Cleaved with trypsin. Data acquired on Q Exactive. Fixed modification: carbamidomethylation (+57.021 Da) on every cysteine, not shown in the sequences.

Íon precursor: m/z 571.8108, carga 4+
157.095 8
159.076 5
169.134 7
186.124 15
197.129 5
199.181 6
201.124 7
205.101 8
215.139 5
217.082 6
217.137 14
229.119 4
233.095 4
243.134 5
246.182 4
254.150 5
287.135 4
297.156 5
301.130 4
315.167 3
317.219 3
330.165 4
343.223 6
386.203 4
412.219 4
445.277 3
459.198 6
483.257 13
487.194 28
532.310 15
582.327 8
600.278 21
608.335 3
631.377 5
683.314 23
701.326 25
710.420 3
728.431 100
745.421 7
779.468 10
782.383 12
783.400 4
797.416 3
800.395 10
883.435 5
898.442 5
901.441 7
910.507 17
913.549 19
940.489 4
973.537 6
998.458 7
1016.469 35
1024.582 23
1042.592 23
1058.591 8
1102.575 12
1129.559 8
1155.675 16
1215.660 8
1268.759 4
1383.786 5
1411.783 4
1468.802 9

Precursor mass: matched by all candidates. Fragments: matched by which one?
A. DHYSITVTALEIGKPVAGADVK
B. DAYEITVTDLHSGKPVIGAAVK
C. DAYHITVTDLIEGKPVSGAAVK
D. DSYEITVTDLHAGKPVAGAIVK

C

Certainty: near certain, 99%
Explained peaks:
246.182	y2
317.219	y3
445.277	y5
532.310	y6
631.377	y7
728.431	y8
913.549	y10
1042.592	y11
1155.675	y12
1268.759	y13
1383.786	y14
487.194	b4
600.278	b5
701.326	b6
800.395	b7
901.441	b8
1016.469	b9
1129.559	b10
710.420	y8-18
1024.582	y11-18
683.314	b6-18
782.383	b7-18
883.435	b8-18
998.458	b9-18
159.076	a2
459.198	a4
169.134	PV-28 internal
186.124	GK internal
197.129	PV internal
201.124	TV internal
215.139	IT internal
217.082	TD internal
229.119	DL internal
243.134	IE internal
287.135	SGAA internal
297.156	EGK-18 internal
301.130	YH internal
315.167	EGK internal
330.165	TDL internal
412.219	EGKP internal
483.257	PVSGAA internal
Another precursor seems to contribute: MLGPVIEEVGKEIGNK/3 at m/z 571.65, with y7 745.421, y9 973.537, y10 1102.575, y11 1215.660, y13 1411.783, y14 1468.802